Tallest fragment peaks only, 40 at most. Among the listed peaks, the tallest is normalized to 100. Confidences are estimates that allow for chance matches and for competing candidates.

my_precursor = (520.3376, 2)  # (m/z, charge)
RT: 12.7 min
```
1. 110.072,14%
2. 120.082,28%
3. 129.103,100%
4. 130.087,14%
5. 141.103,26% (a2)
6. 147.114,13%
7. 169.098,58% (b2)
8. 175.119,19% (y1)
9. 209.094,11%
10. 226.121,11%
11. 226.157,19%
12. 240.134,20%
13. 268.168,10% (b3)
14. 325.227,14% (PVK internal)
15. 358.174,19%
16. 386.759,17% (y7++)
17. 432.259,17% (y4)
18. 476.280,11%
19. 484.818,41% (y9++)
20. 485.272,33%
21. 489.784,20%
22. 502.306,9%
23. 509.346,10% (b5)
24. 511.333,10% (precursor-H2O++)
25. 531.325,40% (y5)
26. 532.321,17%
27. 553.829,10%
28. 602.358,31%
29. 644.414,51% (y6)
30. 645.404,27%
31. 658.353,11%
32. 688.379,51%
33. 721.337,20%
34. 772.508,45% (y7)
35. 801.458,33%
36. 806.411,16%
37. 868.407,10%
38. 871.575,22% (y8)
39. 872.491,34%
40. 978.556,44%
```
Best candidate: APVKLVTVGR
Posterior probability: 99%
Not ruled out: none found
Modifications: none
Theoretical neutral mass: 1038.6550 Da
Precursor mass error: +5.5 ppm
Backbone bonds with an ion: 7 of 9
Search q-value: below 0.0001
From protein: ATP synthase gamma chain (atpG, A0A8S0XUT9)
Protein positions: 108-117
Species: Acididesulfobacillus acetoxydans
Residues whose order the peaks leave open: T7-G9

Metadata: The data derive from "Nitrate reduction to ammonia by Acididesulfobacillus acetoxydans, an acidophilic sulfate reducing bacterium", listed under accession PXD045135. In terms of species, the sample is from Acididesulfobacillus acetoxydans. Sample details: strain: DSM 29876; material: cells; medium: anoxic basal medium with glycerol and yeast extract; time: mid-exponential phase; treatment: sulfate as electron acceptor (20 mM sulfate). The digest was prepared with trypsin. Acquisition: HCD on Orbitrap Exploris 480.